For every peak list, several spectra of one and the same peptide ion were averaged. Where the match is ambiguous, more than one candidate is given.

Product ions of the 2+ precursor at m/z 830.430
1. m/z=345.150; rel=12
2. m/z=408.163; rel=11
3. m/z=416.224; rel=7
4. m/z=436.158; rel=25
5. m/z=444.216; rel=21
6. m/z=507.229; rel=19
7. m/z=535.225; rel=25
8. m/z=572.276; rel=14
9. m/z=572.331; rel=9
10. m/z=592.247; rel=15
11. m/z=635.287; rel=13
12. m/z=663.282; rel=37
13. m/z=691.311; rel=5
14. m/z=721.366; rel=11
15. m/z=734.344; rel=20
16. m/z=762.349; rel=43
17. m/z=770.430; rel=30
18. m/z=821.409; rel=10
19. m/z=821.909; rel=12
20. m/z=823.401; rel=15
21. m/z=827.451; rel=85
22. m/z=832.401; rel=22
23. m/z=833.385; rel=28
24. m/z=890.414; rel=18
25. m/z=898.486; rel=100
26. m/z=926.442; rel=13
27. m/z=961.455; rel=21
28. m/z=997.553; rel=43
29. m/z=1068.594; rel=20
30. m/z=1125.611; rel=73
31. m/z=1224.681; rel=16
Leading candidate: AFGC(cam)VGAVAGPTTNLPK - 99%
Modifications: carbamidomethylation on C4; Chemical formula: C73H118N20O22S; Monoisotopic mass: 1658.8450 Da; Explained intensity: 81%; Bonds covered: 9 of 16; Order taken from the database: A1-F2, G3-C4, P11-T12, T13-K17
Annotation: 572.33 [y5], 770.43 [y7], 827.45 [y8], 898.49 [y9], 997.55 [y10], 1068.59 [y11], 1125.61 [y12], 1224.68 [y13], 721.37 [y15++], 436.16 [b4], 535.23 [b5], 592.25 [b6], 663.28 [b7], 762.35 [b8], 833.39 [b9], 890.41 [b10], 408.16 [a4], 507.23 [a5], 635.29 [a7], 821.41 [precursor-H2O++], 821.91 [precursor-NH3++]

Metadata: Organism of origin: Zea mays. Ions fragmented via CID.